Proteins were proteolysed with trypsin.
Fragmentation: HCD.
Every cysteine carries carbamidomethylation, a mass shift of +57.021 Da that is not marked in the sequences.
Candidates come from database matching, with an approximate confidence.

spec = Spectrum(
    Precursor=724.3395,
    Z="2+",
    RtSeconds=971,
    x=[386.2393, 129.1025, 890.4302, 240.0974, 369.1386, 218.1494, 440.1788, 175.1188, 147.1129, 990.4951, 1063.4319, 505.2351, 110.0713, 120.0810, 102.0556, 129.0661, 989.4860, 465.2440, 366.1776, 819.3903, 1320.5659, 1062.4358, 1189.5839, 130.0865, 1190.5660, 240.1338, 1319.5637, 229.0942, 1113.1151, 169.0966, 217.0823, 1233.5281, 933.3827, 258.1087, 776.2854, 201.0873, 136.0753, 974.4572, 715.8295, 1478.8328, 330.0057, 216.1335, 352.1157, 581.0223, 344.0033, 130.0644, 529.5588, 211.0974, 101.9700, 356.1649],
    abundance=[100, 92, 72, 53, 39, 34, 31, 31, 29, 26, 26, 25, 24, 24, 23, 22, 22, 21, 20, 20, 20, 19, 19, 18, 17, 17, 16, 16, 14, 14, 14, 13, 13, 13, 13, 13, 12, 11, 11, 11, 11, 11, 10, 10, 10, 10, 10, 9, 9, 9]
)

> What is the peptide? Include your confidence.
1) KSEEGESWEPAAK (very high)

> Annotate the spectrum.
y(1)	147.1129
y(2)	218.1494
y(4)	386.2393
y(9)	974.4572
y(12)	1319.5637
b(2)	216.1335
b(9)	1062.4358
y(1)-H2O	129.1025
y(1)-NH3	130.0865
p-NH3 2+	715.8295
internal PAA	240.1338
imm(E)	102.0556
y(12) iso1	1320.5659

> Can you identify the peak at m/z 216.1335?
The peak at m/z 216.1335 is the ion b(2), which here means the first 2 residues (KS), charge 1+.

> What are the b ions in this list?
b2 and b9.